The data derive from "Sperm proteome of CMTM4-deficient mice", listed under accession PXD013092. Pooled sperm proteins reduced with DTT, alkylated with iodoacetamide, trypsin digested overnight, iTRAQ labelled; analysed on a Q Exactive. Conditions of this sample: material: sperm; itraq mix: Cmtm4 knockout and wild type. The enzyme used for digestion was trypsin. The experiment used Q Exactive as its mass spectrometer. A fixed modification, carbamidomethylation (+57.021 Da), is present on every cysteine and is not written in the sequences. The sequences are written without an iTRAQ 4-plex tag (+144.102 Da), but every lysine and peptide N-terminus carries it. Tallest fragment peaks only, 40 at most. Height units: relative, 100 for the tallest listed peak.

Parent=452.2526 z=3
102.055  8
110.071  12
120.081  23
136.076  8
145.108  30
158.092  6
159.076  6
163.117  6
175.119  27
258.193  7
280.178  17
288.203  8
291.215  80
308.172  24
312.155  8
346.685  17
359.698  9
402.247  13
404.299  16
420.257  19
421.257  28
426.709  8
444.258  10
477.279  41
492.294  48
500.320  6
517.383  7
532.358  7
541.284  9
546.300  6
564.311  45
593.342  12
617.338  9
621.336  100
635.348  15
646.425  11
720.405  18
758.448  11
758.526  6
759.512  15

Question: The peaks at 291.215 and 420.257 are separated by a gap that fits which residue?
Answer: That is a gap of 129.042, so it matches glutamate (E) (residue mass 129.043).

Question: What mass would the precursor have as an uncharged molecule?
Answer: The expression (m/z − 1.00728) × 3 evaluates to 1353.736 Da.

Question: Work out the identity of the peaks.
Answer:
- immonium E, 102.06
- immonium Y, 136.08
- tag ion, 145.11
- internal-AS, 159.08
- a1+, 280.18
- y1+, 291.22
- b1+, 308.17
- y2-H2O+, 402.25
- y2+, 420.26
- b2+, 421.26
- y3+, 477.28
- b3+, 492.29
- y4-H2O+, 546.30
- y4+, 564.31
- a4+, 593.34
- y5-H2O+, 617.34
- b4+, 621.34
- y5+, 635.35
- b5+, 720.41

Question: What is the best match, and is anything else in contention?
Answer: {"YLAEVASGEK": "99%"}

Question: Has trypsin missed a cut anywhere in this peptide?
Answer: No.

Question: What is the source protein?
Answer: 14-3-3 protein eta (Ywhah, P68510), residues 133 to 142.

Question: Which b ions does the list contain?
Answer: b1, b2, b3, b4 and b5.

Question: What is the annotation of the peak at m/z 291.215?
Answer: m/z 291.215 represents y1+, namely the last residue (K), charge 1+.